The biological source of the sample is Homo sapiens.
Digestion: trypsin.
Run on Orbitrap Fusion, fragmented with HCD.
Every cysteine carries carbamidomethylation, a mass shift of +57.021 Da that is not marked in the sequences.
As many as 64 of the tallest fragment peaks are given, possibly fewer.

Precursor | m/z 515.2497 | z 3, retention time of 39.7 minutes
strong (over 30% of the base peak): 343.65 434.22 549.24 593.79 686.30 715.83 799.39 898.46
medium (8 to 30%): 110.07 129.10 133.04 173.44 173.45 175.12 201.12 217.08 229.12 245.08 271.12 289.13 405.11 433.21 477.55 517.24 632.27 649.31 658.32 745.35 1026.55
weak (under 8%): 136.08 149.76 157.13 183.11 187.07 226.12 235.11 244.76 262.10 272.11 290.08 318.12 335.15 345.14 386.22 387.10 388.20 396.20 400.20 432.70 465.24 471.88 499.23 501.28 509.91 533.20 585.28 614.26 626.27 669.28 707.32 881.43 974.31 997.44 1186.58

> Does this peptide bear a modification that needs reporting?
Negative.

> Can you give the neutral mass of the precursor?
1542.727 Da, i.e. (m/z − 1.00728) × 3.

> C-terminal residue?
Arginine, written R.

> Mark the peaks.
175.12: y(1)
335.15: y(2)
434.22: y(3)
549.24: y(4)
686.30: y(5)
343.65: y(5)^2
799.39: y(6)
400.20: y(6)^2
898.46: y(7)
1026.55: y(8)
1186.58: y(9)
593.79: y(9)^2
396.20: y(9)^3
658.32: y(10)^2
715.83: y(11)^2
477.55: y(11)^3
229.12: b(2)
745.35: b(6)
318.12: y(2)-NH3
669.28: y(5)-NH3
881.43: y(7)-NH3
585.28: y(9)-NH3^2
649.31: y(10)-H2O^2
707.32: y(11)-NH3^2
201.12: a(2)
217.08: DE-CO internal
245.08: DE internal
289.13: CK internal
290.08: EC internal
387.10: DEC-H2O internal
388.20: CKV internal
405.11: DEC internal
501.28: CKVI internal
517.24: ECKV internal
533.20: DECK internal
110.07: imm(H)
133.04: imm(C(cam))

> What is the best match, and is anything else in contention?
IDECKVIHDVCR, secure